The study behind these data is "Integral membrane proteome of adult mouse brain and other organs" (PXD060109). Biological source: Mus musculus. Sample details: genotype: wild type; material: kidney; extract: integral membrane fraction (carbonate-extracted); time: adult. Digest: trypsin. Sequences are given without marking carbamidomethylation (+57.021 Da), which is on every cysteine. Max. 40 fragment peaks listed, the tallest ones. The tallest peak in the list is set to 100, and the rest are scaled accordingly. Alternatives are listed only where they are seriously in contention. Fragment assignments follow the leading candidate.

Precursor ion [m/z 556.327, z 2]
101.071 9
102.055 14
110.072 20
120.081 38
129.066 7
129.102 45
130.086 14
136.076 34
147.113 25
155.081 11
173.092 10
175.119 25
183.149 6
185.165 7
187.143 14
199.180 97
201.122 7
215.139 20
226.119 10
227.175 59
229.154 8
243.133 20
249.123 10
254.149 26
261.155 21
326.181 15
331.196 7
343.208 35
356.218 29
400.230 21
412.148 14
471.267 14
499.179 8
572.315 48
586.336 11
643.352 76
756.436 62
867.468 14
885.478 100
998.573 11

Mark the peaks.
175.12 → y1 +R
343.21 → y3 +PA
471.27 → y4 +Q
572.32 → y5 +T
643.35 → y6 +A
756.44 → y7 +L
885.48 → y8 +E
227.18 → b2 +LL
356.22 → b3 +E
326.18 → y3-NH3
867.47 → y8-H2O
199.18 → a2
155.08 → int(AT-H2O)
173.09 → int(AT)
215.14 → int(LE-CO)
226.12 → int(QP)
243.13 → int(LE)
101.07 → Imm-Q
102.06 → Imm-E

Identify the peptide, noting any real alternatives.
LLELATQPAR (near certain)